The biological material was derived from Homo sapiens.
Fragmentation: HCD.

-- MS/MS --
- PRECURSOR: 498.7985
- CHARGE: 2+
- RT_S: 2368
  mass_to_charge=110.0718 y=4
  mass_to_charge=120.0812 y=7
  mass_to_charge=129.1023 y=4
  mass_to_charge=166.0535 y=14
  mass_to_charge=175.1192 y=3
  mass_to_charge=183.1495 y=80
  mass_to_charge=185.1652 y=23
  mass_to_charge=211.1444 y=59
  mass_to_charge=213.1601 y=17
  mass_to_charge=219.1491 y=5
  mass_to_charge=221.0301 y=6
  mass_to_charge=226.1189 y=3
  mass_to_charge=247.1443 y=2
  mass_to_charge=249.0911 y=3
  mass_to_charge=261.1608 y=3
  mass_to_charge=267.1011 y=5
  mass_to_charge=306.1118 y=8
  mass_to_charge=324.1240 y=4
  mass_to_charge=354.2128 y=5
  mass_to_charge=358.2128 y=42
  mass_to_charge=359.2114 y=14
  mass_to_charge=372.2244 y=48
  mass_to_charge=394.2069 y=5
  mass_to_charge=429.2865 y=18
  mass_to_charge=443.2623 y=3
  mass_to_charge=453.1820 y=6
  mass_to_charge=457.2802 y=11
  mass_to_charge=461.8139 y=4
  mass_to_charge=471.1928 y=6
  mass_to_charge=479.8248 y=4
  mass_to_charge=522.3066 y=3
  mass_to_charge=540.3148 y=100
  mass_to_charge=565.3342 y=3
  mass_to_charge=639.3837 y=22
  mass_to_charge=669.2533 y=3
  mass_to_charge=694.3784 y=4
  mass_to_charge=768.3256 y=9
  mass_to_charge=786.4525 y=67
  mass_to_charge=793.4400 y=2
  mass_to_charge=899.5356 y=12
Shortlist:
- PLFVPAPGAK (confident)
Modifications: none; Elemental formula: C49H77N11O11; Precursor mass error: +2.0 ppm; Intensity explained: 77%; Protein match: Beta,beta-carotene 15,15'-dioxygenase (BCO1, Q9HAY6); Residues whose order the peaks leave open: P7-K10
Interpreted peaks:
y4: 372.2244
y5: 443.2623
y6: 540.3148
y7: 639.3837
y8: 786.4525
y9: 899.5356
b2: 211.1444
b3: 358.2128
b4: 457.2802
y1-H2O: 129.1023
y4-H2O: 354.2128
a2: 183.1495
a4: 429.2865
internal FV-CO: 219.1491
internal APG: 226.1189
internal FV: 247.1443
internal LF: 261.1608
internal PAPGA: 394.2069
imm F: 120.0812